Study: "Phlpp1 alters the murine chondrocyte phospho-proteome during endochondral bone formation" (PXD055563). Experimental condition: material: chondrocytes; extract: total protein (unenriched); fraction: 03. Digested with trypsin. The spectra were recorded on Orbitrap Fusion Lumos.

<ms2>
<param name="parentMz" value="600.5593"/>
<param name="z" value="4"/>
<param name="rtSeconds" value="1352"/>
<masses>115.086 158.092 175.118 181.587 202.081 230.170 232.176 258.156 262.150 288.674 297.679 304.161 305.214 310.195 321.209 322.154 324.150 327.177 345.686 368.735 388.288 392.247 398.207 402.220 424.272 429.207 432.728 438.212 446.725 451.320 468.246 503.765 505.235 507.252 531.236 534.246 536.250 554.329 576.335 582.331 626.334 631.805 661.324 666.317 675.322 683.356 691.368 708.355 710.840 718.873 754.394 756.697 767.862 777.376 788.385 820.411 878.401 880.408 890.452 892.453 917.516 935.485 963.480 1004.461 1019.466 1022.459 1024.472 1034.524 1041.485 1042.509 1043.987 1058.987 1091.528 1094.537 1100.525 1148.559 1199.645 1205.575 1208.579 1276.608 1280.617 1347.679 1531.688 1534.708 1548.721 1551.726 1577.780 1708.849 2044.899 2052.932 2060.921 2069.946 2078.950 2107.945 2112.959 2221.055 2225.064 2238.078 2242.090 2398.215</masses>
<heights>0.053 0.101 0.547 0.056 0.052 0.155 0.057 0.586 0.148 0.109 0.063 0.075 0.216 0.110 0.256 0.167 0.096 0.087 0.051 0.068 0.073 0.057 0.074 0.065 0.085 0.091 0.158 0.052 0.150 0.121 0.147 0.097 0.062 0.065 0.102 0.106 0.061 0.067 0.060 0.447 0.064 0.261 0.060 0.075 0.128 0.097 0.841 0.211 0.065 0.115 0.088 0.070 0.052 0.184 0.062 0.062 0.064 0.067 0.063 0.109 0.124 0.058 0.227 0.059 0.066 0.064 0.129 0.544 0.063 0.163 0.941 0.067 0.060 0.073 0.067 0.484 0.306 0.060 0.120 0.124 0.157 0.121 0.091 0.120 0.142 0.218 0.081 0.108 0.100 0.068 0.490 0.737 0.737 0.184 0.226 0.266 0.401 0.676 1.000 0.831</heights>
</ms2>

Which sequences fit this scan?
[+304.2071]-RDDNSAANNSANEK[+304.2071]ER
Estimated probability: 0.99
Alternative assignments: none

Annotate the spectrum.
691.368 b3; 175.118 y1; 1034.524 b7; 1148.559 b8; 631.805 b9++; 963.480 b6; 305.214 cleaved tag; 446.725 b5++; 675.322 b10++; 1534.708 b12; 718.873 y10++; 288.674 b2++; 1708.849 y13; 158.092 y1-NH3; 683.356 y9++; 754.394 y11++; 1577.780 y12-NH3; 304.161 y2; 666.317 b10-H2O++; 368.735 y3++; 710.840 b11++; 626.334 y8++; 788.385 b4-NH3; 935.485 a6; 767.862 b12++; 438.212 b5-NH3++

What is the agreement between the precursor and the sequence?
The error is -0.1 ppm relative to the theoretical m/z of 600.5593.